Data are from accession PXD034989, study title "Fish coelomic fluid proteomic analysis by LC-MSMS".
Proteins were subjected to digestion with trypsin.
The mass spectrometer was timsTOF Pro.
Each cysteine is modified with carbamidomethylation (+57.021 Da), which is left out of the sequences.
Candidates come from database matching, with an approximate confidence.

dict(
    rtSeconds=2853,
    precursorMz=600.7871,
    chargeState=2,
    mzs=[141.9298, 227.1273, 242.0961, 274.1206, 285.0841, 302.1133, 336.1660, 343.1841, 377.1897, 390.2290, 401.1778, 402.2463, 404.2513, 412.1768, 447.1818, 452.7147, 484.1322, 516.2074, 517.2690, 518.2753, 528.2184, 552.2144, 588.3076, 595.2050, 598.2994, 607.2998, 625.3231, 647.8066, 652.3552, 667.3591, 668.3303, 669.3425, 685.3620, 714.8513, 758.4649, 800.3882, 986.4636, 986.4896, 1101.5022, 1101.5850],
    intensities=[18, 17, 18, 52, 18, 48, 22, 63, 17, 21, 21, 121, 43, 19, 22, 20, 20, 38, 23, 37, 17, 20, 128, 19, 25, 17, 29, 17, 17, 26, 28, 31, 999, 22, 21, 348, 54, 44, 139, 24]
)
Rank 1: VDWDPADGAVR
Estimated probability: 99%
Lower-ranked matches: none
Molecular formula: C52H77N15O18
Backbone bonds with an ion: 7 of 10
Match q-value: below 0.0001
Assigned peaks: 402.2463: y4 | 517.2690: y5 | 588.3076: y6 | 685.3620: y7 | 343.1841: y7^2+ | 800.3882: y8 | 986.4636: y9 | 1101.5022: y10 | 401.1778: b3 | 516.2074: b4 | 667.3591: y7-H2O | 668.3303: y7-NH3 | 302.1133: internal DW